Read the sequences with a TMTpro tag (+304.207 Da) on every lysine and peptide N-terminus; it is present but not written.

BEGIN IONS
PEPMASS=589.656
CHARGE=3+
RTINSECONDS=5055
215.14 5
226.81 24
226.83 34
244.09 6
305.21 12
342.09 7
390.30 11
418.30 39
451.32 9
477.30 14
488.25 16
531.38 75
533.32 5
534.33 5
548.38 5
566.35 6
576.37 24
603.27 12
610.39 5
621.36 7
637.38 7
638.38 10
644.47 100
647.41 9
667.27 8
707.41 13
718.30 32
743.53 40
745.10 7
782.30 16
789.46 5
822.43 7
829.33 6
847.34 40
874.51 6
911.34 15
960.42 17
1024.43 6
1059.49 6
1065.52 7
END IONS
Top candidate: IILVIEDDETM(ox)R
Confidence in the match: very strong
Could also be: none
PTMs: oxidation on M11; Calculated mass: 1765.9456 Da; Explained intensity: 66%; Protein: Putative transcriptional regulator PhoB-like (Bd0374, Q6MQT6); Order taken from the database: D8-R12
Ion assignments: b3 (644.47), b2 (531.38), b4 (743.53), y7-CH4SO (847.34), b1 (418.30), y6-CH4SO (718.30), y8-CH4SO (960.42), y4-CH4SO (488.25), y6 (782.30), y7 (911.34), y5-CH4SO (603.27), whole tag (305.21), a1 (390.30), y5 (667.27), y8 (1024.43), y9-CH4SO (1059.49)

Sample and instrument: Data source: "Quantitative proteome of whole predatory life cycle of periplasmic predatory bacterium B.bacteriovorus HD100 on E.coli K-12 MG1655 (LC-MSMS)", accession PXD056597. Derived from Bdellovibrio bacteriovorus HD100. The enzyme used for digestion was trypsin. Spectra from Orbitrap Fusion Lumos.